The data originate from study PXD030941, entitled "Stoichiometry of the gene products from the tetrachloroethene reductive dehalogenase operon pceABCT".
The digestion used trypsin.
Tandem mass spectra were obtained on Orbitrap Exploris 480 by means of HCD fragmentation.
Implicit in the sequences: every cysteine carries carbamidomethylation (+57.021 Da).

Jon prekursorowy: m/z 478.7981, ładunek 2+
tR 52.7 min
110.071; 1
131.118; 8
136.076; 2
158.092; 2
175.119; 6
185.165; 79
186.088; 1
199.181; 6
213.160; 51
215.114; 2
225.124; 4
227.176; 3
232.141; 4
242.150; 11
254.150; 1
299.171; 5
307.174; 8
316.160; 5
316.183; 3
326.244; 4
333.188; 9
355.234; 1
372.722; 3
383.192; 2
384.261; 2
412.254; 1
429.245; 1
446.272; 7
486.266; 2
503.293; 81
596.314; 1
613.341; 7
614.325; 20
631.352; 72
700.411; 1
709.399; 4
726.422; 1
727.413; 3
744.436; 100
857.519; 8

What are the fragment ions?
mz,ion
175.119,y(1)+ +R
232.141,y(2)+ +G
333.188,y(3)+ +T
446.272,y(4)+ +I
503.293,y(5)+ +G
631.352,y(6)+ +Q
316.183,y(6)++
744.436,y(7)+ +I
372.722,y(7)++
857.519,y(8)+ +I
213.160,b(2)+ +VI
326.244,b(3)+ +I
158.092,y(1)-NH3+
215.114,y(2)-NH3+
316.160,y(3)-NH3+
429.245,y(4)-NH3+
486.266,y(5)-NH3+
613.341,y(6)-H2O+
614.325,y(6)-NH3+
307.174,y(6)-H2O++
726.422,y(7)-H2O+
727.413,y(7)-NH3+
185.165,a(2)+
186.088,internal-QG
199.181,internal-II-CO
227.176,internal-II
242.150,internal-IQ
299.171,internal-IQG
355.234,internal-IIQ
412.254,internal-IIQG

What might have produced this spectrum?
VIIQGITGR (firm, 99%)